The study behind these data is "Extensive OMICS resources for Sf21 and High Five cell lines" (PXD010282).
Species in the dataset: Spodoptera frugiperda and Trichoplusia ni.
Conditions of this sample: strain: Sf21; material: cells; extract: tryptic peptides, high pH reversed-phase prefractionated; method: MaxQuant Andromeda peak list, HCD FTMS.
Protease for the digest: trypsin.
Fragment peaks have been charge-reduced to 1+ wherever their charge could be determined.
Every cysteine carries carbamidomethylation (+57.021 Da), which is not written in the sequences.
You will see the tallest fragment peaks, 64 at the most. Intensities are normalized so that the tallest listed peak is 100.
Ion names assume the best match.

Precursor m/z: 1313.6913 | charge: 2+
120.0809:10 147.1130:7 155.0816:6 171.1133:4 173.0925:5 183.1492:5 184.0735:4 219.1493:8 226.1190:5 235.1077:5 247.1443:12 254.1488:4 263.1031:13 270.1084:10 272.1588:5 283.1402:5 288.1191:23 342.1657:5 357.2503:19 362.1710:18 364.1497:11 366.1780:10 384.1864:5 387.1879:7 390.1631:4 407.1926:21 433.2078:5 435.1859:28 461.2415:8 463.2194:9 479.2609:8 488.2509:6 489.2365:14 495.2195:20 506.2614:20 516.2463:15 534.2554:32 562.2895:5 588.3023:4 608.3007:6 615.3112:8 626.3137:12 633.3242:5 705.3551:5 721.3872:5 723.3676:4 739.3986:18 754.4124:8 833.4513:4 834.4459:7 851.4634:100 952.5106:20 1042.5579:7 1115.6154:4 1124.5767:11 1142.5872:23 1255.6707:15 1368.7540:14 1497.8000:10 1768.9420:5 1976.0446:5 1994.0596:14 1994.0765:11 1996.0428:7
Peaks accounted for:
* 147.1130 = y1 +K
* 357.2503 = y3 +PI
* 754.4124 = y7
* 851.4634 = y8 +P
* 952.5106 = y9 +T
* 1142.5872 = y10 +W[+3.9949]
* 1255.6707 = y11 +I
* 1368.7540 = y12 +L
* 1497.8000 = y13 +E
* 1768.9420 = y16 +GTL
* 1994.0596 = y19 +PGA
* 173.0925 = b2 +AT
* 288.1191 = b3 +D
* 435.1859 = b4 +F
* 534.2554 = b5 +V
* 633.3242 = b6 +V
* 833.4513 = y8-H2O
* 1124.5767 = y10-H2O
* 1976.0446 = y19-H2O
* 155.0816 = b2-H2O
* 270.1084 = b3-H2O
* 516.2463 = b5-H2O
* 615.3112 = b6-H2O
* 407.1926 = a4
* 506.2614 = a5
* 219.1493 = int FV-CO
* 226.1190 = int PGA
* 235.1077 = int DF-CO
* 247.1443 = int FV
* 254.1488 = int VPG
* 263.1031 = int DF
* 272.1588 = int GTL
* 283.1402 = int PGAG
* 362.1710 = int DFV
* 364.1497 = int TDF
* 366.1780 = int PPNG
* 384.1864 = int PGAGT
* 461.2415 = int DFVV
* 463.2194 = int TDFV
* 495.2195 = int PPNGE
* 608.3007 = int PNGEPI
* 120.0809 = immonium F
Candidate: ATDFVVPGAGTLELIW[+3.9949]TPPNGEPIK (highly likely, 90%)
Elemental formula: C121H188N28O37; Precursor mass error: -0.4 ppm; Intensity explained: 79%; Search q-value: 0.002; Residues whose order the peaks leave open: A1-T2, P7-A9, G10-L12, P19-E22, P23-I24